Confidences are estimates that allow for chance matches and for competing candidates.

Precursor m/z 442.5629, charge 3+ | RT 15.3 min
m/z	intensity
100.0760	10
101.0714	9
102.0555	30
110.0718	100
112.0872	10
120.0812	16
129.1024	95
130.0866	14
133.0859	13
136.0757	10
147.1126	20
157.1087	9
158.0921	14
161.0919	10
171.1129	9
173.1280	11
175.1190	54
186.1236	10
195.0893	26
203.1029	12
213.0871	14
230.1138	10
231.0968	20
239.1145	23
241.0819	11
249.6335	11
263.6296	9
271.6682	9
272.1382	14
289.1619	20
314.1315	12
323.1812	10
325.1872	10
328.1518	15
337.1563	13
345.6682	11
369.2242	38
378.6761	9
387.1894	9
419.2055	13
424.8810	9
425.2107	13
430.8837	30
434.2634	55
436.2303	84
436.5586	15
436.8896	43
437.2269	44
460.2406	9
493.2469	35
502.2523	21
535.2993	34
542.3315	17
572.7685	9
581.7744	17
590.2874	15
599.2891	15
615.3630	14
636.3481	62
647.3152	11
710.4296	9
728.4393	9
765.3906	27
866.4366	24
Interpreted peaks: 175.1190 is y1; 289.1619 is y2; 436.2303 is y3; 535.2993 is y4; 636.3481 is y5; 765.3906 is y6; 866.4366 is y7; 502.2523 is y8++; 599.2891 is y10++; 186.1236 is b2; 323.1812 is b3; 460.2406 is b4; 345.6682 is b6++; 157.1087 is y1-H2O; 158.0921 is y1-NH3; 272.1382 is y2-NH3; 419.2055 is y3-NH3; 425.2107 is y7-NH3++; 493.2469 is y8-H2O++; 590.2874 is y10-H2O++; 337.1563 is b6-NH3++; 387.1894 is b7-H2O++; 436.5586 is parent-H2O+++; 436.8896 is parent-NH3+++; 195.0893 is internal-GH; 203.1029 is internal-TE-CO; 213.0871 is internal-TE-H2O; 231.0968 is internal-TE; 239.1145 is internal-HT; 102.0555 is imm E; 110.0718 is imm H; 112.0872 is imm R-NH3; 120.0812 is imm F; 437.2269 is parent-NH3+++ 13C
Candidates, best first:
1. KGHHTETVFNR | firm, 99%
Modifications: none | Bond coverage: 10 of 10 | Protein's organism: Homo sapiens | Precursor neutral mass: 1324.667 Da | Residues whose order the peaks leave open: none

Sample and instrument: Taxon: Homo sapiens. Recorded for this sample: strain: HEK293T; medium: DMEM with 10% fetal calf serum and 2 mM glutamine; method: Q Exactive, HCD, label-free. Proteolysis: trypsin. Fragmentation type: HCD.